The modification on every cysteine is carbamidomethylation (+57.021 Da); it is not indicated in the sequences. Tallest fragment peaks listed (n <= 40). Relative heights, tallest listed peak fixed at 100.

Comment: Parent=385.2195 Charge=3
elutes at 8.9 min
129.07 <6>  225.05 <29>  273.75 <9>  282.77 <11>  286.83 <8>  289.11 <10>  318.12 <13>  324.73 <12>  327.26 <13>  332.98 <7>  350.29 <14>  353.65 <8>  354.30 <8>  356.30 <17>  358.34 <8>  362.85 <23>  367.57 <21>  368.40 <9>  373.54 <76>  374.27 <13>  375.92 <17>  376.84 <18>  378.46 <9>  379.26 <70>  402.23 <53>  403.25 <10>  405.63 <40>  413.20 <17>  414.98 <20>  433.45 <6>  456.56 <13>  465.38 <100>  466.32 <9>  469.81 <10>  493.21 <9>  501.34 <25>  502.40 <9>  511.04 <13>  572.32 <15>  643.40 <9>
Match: SHTGKAAVLNR
Confidence: 0.99
Modifications: none; Monoisotopic mass: 1152.6364 Da; Share of listed intensity explained: 55%; Bonds covered: 7 of 10; Protein match: 3-isopropylmalate dehydratase small subunit (leuD, P94568); Location: 6-16; Residues whose order the peaks leave open: S1-H2, G4-K5, N10-R11
Peak labels: y9^2 465.38, precursor-H2O^3 379.26, y3 402.23, b2 225.05, y4 501.34, y8^2 414.98, b8^2 376.84, y5 572.32, b7^2 or b10^3 327.26, b7-H2O^2 318.12, b6-H2O^2 282.77, y2 289.11, y3 M+1 403.25, y4 M+1 502.40, y6 643.40, b5-H2O 493.21, y5^2 286.83, b9^2 433.45

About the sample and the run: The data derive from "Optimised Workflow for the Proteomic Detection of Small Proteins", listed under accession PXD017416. The sample derives from Bacillus subtilis subsp. subtilis str. 168. Sample conditions: strain: 168 trp+; material: cells (intracellular proteins); extract: Arg-C digest; method: LTQ Orbitrap Elite, CID. Fragmentation was done with CID. Expect fragment mass errors of up to 0.5 m/z.